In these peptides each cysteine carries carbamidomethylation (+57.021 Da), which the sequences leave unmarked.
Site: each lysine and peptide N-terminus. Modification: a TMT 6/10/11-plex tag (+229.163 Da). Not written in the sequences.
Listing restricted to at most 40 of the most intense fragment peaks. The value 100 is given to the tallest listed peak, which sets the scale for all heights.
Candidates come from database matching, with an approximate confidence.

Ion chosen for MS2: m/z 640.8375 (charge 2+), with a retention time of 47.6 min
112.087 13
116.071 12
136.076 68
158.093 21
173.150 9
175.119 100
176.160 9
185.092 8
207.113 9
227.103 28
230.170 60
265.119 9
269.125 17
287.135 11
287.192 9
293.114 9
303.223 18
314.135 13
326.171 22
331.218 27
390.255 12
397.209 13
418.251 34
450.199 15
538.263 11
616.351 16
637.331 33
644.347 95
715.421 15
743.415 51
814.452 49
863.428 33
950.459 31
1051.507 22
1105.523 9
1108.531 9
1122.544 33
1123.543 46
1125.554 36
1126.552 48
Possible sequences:
* TSPEVAYER - confident
Modifications: only the fixed ones
Molecular formula: C53[13C]4H90N13[15N]O19
Theoretical neutral mass: 1279.6611 Da
Precursor error: -0.5 ppm
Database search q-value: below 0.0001
Observed mass: 1279.660 Da
Order taken from the database: P3-E4, Y7-E8
Identified fragments:
175.119 → y1
538.263 → y4
637.331 → y5
863.428 → y7
950.459 → y8
331.218 → b1
418.251 → b2
644.347 → b4
743.415 → b5
814.452 → b6
158.093 → y1-NH3
287.135 → y2-NH3
450.199 → y3-NH3
303.223 → a1
390.255 → a2
616.351 → a4
715.421 → a5
185.092 → int(SP)
227.103 → int(PE)
265.119 → int(YE-CO)
293.114 → int(YE)
314.135 → int(SPE)
326.171 → int(PEV)
397.209 → int(PEVA)
112.087 → imm. R-NH3
136.076 → imm. Y
230.170 → cleaved tag

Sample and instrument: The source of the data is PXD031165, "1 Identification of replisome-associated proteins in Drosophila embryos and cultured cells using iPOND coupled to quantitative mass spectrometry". Sample from Drosophila melanogaster. Sample conditions: extract: iPOND streptavidin pull-down of EdU-labelled nascent chromatin; multiplexed conditions: EdU pulse and thymidine chase replicates. Digestion enzyme: trypsin. Acquired with HCD fragmentation.